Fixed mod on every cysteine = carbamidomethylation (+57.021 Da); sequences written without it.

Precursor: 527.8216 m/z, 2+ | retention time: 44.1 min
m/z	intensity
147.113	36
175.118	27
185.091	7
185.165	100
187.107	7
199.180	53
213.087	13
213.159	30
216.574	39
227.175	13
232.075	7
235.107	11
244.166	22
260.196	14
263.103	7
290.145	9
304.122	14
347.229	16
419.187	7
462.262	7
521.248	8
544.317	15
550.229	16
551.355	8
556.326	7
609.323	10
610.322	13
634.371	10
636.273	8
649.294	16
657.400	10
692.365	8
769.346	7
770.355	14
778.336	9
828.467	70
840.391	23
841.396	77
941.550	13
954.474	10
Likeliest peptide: ILGNLQQLR
Confidence: confident, 99%
Runners-up: nothing close
PTMs: none
Precursor error: -0.8 ppm
Matched intensity: 25%
Bond coverage: 5 of 8
Protein match: Patatin like phospholipase domain containing 6 (PNPLA6, F1MJZ8)
Organism: Bos taurus
Measured neutral mass: 1053.629 Da
Stretches of unproven order: G3-N4, Q6-L8
Annotated peaks:
y7	828.467
a2	199.180
y1	175.118
y4	544.317
b2	227.175
y8	941.550
y5	657.400

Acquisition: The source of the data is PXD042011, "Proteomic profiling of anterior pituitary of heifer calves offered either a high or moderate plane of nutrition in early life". The sample was prepared from Bos taurus. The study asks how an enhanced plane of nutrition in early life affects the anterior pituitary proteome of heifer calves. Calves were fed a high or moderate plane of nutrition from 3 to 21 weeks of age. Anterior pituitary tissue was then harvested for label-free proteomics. Experimental condition: material: anterior pituitary; time: 21 weeks of age. Digestion: trypsin. The fragmentation method was HCD, and the measurements were made on Q Exactive HF.